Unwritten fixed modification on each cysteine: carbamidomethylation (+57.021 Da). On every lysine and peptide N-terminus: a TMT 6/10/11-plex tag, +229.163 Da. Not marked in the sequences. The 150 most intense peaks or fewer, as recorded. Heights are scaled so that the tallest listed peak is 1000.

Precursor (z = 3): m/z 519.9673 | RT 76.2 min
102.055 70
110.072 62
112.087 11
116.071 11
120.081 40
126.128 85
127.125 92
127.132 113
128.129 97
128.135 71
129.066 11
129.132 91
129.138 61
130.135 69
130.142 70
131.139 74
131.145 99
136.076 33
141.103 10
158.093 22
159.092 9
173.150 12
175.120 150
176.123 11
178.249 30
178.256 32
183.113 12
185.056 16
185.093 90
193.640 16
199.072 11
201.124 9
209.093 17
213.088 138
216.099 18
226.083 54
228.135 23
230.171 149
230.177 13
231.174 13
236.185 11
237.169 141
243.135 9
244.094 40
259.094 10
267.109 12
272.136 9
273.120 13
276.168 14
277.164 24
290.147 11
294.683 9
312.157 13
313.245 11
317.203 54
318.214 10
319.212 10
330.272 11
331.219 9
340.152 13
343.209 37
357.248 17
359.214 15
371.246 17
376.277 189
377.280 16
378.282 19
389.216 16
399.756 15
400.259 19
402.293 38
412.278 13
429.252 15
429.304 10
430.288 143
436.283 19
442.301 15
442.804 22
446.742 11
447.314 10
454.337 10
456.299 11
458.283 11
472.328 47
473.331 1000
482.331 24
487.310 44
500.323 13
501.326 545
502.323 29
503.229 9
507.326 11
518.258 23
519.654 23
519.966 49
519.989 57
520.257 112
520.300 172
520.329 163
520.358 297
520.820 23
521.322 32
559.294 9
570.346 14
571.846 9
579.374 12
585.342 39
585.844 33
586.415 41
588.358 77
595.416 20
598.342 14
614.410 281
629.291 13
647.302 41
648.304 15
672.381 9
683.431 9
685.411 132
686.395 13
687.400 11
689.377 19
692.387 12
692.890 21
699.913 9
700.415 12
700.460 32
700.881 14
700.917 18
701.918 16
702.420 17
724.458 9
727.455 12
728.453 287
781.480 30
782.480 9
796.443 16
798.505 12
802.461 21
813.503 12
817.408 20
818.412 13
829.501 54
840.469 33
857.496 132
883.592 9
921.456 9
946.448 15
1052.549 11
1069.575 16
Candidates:
1) RIIEGIEEVDR (90%)
Calculated mass: 1556.8725 Da
Precursor error: +4.8 ppm
Explained intensity: 24%
Bonds covered: 9 of 10
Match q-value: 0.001
Precursor neutral mass: 1556.880 Da
Labelled peaks: 175.120 is y1; 290.147 is y2; 389.216 is y3; 518.258 is y4; 647.302 is y5; 817.408 is y7; 946.448 is y8; 193.640 is b1^2; 371.246 is b4^2; 798.505 is b5; 399.756 is b5^2; 456.299 is b6^2; 585.342 is b8^2; 692.387 is b10^2; 158.093 is y1-NH3; 272.136 is y2-H2O; 273.120 is y2-NH3; 629.291 is y5-H2O; 482.331 is b2-NH3; 595.416 is b3-NH3; 724.458 is b4-NH3; 781.480 is b5-NH3; 519.966 is precursor^3; 102.055 is E immonium; 112.087 is R-NH3 immonium; 230.171 is cleaved tag; 126.128 is tag reporter; 127.125 is tag reporter; 127.132 is tag reporter; 128.129 is tag reporter; 128.135 is tag reporter; 129.132 is tag reporter; 129.138 is tag reporter; 130.135 is tag reporter; 130.142 is tag reporter; 131.139 is tag reporter; 131.145 is tag reporter; 176.123 is y1 13C; 231.174 is cleaved tag 13C; 585.844 is b8^2 13C; 648.304 is y5 13C; 782.480 is b5-NH3 13C; 818.412 is y7 13C

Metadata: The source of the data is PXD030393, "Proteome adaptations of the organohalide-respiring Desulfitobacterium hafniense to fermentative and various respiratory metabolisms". The sample was taken from Desulfitobacterium hafniense DCB-2. Sample details: strain: DCB-2; material: cells; extract: OFF-Gel peptide fraction; fraction: 02. The proteins had been digested by trypsin. Spectra were acquired by HCD fragmentation; the instrument was Orbitrap Fusion Lumos.